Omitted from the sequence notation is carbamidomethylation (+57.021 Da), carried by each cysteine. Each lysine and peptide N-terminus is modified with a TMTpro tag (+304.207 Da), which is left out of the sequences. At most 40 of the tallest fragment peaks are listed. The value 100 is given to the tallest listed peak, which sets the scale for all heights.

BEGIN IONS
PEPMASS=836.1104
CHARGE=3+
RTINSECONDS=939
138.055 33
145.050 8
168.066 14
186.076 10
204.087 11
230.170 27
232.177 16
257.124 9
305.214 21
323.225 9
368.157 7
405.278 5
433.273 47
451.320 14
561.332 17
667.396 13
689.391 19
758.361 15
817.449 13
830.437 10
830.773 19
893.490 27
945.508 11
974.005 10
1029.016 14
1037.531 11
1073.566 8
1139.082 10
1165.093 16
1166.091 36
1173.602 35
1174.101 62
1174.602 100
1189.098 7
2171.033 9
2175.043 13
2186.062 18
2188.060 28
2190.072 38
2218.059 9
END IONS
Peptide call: QQQQQQQQQRPESEK
Confidence: high, 99%
Other candidates: none found
Monoisotopic mass: 2505.3181 Da | Explained intensity: 31% | Backbone bonds with an ion: 9 of 14 | Protein match: ATP-dependent RNA helicase DHX29 (Dhx29, Q6PGC1) | Organism: Mus musculus | Order not fixed by the main ion series: Q7-R10, P11-E12, S13-E14
Peak labels: 451.320 = y1 | 667.396 = y3 | 893.490 = y5 | 1037.531 = y14++ | 433.273 = b1 | 561.332 = b2 | 689.391 = b3 | 817.449 = b4 | 945.508 = b5 | 1073.566 = b6 | 1029.016 = y14-NH3++ | 405.278 = a1 | 830.437 = precursor-NH3+++ | 305.214 = whole tag | 830.773 = precursor-NH3+++ M+1

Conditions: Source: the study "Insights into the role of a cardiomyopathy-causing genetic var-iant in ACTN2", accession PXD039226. Sample organism: Mus musculus. Sample details: strain: C57BL/6J; material: embryonic heart ventricle; time: embryonic day 15.5; multiplexed genotypes: wild type and homozygous Actn2 p.Met228Thr (6 each). The digest was prepared with trypsin. These spectra were measured on Q Exactive HF.